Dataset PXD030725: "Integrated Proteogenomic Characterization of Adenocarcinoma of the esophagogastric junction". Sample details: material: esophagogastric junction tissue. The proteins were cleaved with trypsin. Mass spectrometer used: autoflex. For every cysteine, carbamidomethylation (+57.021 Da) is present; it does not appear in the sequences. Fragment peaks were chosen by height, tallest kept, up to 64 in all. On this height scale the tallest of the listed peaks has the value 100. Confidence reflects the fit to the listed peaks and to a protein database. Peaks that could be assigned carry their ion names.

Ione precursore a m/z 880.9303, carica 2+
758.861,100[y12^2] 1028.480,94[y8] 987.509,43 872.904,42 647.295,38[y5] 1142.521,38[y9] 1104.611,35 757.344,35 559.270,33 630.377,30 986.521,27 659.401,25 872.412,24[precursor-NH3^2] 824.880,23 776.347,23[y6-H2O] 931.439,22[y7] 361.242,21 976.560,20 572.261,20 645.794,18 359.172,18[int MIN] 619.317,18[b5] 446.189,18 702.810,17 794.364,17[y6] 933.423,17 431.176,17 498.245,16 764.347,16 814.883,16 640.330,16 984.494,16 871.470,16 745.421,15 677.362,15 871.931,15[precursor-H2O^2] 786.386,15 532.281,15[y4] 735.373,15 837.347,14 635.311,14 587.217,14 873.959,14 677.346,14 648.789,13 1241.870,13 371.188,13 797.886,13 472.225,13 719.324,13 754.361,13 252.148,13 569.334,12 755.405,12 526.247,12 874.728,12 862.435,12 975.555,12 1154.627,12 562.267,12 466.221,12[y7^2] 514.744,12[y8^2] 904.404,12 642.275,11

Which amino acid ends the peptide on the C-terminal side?
Arginine, symbol R.

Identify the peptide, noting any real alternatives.
IMINFNPHFDLEDR
ID confidence: near certain

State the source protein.
Neuropilin-1 (NRP1, O14786), residues 67 to 80.